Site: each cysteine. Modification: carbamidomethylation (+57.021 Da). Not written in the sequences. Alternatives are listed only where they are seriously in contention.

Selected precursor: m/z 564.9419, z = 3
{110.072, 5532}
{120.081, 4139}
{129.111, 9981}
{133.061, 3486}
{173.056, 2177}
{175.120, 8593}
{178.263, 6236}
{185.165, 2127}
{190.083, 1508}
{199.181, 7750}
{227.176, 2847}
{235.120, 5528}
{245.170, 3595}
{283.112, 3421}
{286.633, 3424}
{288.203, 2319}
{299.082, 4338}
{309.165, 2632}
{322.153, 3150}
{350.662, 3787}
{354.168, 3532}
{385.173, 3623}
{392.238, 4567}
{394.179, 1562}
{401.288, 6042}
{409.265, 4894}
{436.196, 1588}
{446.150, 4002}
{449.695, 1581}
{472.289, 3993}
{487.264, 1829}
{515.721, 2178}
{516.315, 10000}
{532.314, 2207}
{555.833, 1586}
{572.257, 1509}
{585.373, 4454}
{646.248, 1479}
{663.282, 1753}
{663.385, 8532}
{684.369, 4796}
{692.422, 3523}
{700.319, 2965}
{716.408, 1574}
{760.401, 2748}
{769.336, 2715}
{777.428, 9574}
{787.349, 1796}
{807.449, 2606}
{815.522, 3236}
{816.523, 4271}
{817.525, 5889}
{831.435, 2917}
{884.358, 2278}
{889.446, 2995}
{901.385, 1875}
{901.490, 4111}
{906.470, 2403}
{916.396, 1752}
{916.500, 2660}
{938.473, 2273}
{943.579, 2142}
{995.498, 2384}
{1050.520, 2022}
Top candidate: HPHAEAGSENFDLLR
Estimated probability: 0.99
Modifications: none; Calculated mass: 1691.8016 Da; Precursor error: +1.4 ppm; Explained intensity: 49%; Bond coverage: 11 of 14; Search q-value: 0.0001; Protein match: Monooxygenase protein (RHE_CH01460, Q2KA73); Location: 25-39; Taxon: Rhizobium etli
Peak assignments: 110.072 -> imm H, 120.081 -> imm F, 175.120 -> y1, 199.181 -> internal LL-CO, 227.176 -> internal LL, 235.120 -> b2, 286.633 -> b5++, 288.203 -> y2, 322.153 -> b6++, 350.662 -> b7++, 354.168 -> b3-H2O, 385.173 -> b8-H2O++, 394.179 -> b8++, 401.288 -> y3, 449.695 -> b9-H2O++, 515.721 -> b10++, 516.315 -> y4, 572.257 -> b5, 663.385 -> y5, 700.319 -> b7, 760.401 -> y6-NH3, 769.336 -> b8-H2O, 777.428 -> y6, 787.349 -> b8, 889.446 -> y7-NH3, 906.470 -> y7, 916.396 -> b9, 1050.520 -> y9

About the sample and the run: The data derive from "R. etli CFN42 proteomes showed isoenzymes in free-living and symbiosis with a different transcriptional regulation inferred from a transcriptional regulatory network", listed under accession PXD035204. Taxonomy: Rhizobium etli CFN 42. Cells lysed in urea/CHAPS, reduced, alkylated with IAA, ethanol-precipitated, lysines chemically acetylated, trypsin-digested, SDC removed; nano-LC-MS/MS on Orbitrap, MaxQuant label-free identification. Digestion of the proteins employed trypsin. Precursors were fragmented using HCD; instrument: LTQ.